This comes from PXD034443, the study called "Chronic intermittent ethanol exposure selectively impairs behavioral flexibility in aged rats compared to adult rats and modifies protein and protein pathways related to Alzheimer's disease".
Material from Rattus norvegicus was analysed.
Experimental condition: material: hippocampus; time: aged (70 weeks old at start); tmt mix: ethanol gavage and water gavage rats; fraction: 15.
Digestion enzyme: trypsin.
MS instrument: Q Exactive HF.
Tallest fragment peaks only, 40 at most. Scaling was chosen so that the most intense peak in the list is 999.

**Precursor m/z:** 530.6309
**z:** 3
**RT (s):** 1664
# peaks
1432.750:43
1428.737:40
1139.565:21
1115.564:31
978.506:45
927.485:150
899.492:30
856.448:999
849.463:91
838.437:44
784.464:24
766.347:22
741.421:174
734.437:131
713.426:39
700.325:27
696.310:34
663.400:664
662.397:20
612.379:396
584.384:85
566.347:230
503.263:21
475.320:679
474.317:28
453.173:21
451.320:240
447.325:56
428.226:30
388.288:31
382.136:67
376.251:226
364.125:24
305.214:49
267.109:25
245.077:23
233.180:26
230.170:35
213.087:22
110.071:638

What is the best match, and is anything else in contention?
[TMTpro]-AVHEDAPDK[TMTpro]
Chance of being right: 99%
Could also be: -

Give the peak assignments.
451.32 [y1], 566.35 [y2], 663.40 [y3], 734.44 [y4], 849.46 [y5], 978.51 [y6], 1115.56 [y7], 376.25 [b1], 475.32 [b2], 612.38 [b3], 741.42 [b4], 856.45 [b5], 927.49 [b6], 1139.57 [b8], 838.44 [b5-H2O], 447.33 [a2], 584.38 [a3], 713.43 [a4], 899.49 [a6], 213.09 [internal PD], 245.08 [internal ED], 267.11 [internal HE], 364.13 [internal HED-H2O], 382.14 [internal HED], 453.17 [internal HEDA], 110.07 [imm(H)], 305.21 [cleaved tag]

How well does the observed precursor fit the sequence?
Calculated m/z: 530.6308; error: +0.2 ppm.

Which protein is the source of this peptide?
Protein phosphatase methylesterase 1 (Ppme1, Q4FZT2), residues 350 to 358.